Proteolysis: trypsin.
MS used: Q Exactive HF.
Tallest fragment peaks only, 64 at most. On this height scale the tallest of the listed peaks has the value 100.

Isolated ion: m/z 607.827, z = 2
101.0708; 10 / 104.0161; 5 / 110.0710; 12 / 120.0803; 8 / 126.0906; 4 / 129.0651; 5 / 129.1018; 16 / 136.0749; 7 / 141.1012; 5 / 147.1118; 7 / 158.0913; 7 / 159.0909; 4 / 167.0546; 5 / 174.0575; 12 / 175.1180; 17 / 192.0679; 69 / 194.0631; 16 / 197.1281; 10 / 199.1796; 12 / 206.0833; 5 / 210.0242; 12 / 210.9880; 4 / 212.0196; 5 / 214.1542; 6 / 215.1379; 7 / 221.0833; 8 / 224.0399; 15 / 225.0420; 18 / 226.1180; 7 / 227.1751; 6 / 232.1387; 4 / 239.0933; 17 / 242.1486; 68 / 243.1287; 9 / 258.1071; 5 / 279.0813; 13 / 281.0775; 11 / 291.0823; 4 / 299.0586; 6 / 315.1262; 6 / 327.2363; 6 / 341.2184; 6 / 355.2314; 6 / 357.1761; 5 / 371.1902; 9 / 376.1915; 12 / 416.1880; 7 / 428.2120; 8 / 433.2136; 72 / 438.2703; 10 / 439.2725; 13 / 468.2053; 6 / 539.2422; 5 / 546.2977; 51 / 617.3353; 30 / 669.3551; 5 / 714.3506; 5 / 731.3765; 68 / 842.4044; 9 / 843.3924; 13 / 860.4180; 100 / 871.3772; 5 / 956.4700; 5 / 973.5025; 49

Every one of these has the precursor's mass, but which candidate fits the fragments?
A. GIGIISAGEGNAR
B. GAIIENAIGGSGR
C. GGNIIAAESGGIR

Select B (GAIIENAIGGSGR). Matched b and y ions stand at 2 for A, 13 for B and 1 for C.

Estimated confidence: near certain, 99%
Peak assignments:
ion	m/z
y1 +R	175.12
y2 +G	232.14
y4 +GS	376.19
y5 +G	433.21
y6 +I	546.30
y7 +A	617.34
y8 +N	731.38
y9 +E	860.42
y10 +I	973.50
b2 +GA	129.07
b3 +I	242.15
b4 +I	355.23
b7 +ENA	669.36
y1-NH3	158.09
y5-NH3	416.19
y8-NH3	714.35
y9-H2O	842.40
y9-NH3	843.39
y10-NH3	956.47
a2	101.07
a3	214.15
a4	327.24
int(II-CO)	199.18
int(II)	227.18
int(ENA)	315.13
int(IEN)	357.18
int(IENA)	428.21